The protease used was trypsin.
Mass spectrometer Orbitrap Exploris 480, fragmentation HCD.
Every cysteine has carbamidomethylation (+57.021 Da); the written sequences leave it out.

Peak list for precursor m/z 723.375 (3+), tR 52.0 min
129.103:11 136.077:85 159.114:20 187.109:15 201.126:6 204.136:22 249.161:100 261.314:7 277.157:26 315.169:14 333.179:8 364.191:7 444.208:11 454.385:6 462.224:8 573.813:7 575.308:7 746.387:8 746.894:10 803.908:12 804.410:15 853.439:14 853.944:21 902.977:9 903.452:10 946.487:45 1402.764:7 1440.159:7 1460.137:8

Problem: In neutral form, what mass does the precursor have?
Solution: Taking the proton mass 1.00728 off the m/z and then multiplying by 3 gives 2167.103 Da.

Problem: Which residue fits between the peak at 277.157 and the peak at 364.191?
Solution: Subtraction gives 87.034, which matches the residue mass of serine (S) (87.032).

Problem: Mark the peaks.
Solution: 129.103 y(1)-H2O+, 136.077 imm(Y), 187.109 y(2)-NH3+, 201.126 IS internal, 204.136 y(2)+, 249.161 a(2)+, 277.157 b(2)+, 315.169 y(3)-H2O+, 333.179 y(3)+, 364.191 b(3)+, 444.208 y(4)-H2O+, 462.224 y(4)+, 575.308 y(5)+, 746.387 y(13)++, 746.894 y(13)++ M+1, 803.908 y(14)++, 804.410 y(7)-NH3+, 853.439 y(15)++, 853.944 b(15)++, 902.977 y(16)++, 946.487 y(17)++

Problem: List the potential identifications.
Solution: YISVVDNTMRPAFVLEEGK
Assignment confidence: near certain, 99%
Could also be: none close